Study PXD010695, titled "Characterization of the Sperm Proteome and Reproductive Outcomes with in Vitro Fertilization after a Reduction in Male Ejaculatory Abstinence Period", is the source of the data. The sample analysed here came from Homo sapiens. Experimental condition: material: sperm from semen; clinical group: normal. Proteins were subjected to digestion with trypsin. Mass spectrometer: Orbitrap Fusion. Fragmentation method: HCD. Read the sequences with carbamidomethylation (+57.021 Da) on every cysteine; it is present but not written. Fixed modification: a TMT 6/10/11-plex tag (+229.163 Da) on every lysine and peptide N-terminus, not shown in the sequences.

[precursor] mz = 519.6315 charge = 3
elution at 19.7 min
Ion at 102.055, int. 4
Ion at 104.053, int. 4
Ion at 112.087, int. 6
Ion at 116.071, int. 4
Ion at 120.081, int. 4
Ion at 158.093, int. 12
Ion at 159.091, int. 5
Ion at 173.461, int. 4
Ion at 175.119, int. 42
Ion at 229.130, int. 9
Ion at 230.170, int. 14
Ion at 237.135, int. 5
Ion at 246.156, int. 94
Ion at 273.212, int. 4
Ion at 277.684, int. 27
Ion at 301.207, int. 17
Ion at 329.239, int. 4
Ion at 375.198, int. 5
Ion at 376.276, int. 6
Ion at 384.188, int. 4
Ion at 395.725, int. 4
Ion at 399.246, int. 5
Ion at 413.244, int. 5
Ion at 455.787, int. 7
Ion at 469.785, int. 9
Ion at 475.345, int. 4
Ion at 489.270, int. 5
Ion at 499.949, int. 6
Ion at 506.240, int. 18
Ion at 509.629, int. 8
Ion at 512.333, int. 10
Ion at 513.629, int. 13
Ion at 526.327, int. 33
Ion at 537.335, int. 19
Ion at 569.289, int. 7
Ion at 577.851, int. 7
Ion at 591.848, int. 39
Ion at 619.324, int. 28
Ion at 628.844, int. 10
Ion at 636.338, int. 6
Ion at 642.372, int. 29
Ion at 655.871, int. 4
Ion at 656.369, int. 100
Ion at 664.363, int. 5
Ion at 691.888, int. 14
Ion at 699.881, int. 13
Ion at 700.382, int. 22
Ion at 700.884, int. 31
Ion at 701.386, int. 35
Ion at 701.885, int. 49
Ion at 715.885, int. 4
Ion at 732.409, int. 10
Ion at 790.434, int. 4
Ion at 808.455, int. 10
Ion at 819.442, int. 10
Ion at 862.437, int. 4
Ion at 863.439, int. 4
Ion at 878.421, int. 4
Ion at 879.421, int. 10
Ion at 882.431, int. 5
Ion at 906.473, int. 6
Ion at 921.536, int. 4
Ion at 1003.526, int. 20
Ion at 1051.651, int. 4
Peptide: APRPSSILMEAR
ID confidence: 99%
Could also be: none in contention
Calculated monoisotopic mass: 1555.8707 Da | Explained intensity: 64% | Source protein: Acrosin (ACR, P10323) | Location: 189-200 | Organism: Homo sapiens | Precursor neutral mass: 1555.873 Da | Residues the ladder does not order: P2-R3
Peak identities: 175.119 [y1], 246.156 [y2], 375.198 [y3], 506.240 [y4], 619.324 [y5], 732.409 [y6], 819.442 [y7], 906.473 [y8], 1003.526 [y9], 628.844 [y11++], 301.207 [b1], 277.684 [b3++], 413.244 [b6++], 469.785 [b7++], 1051.651 [b8], 526.327 [b8++], 591.848 [b9++], 656.369 [b10++], 691.888 [b11++], 158.093 [y1-NH3], 229.130 [y2-NH3], 537.335 [b3-NH3], 808.455 [b6-NH3], 921.536 [b7-NH3], 273.212 [a1], 513.629 [precursor-H2O+++], 102.055 [imm(E)], 104.053 [imm(M)], 112.087 [imm(R-NH3)], 230.170 [tag ion]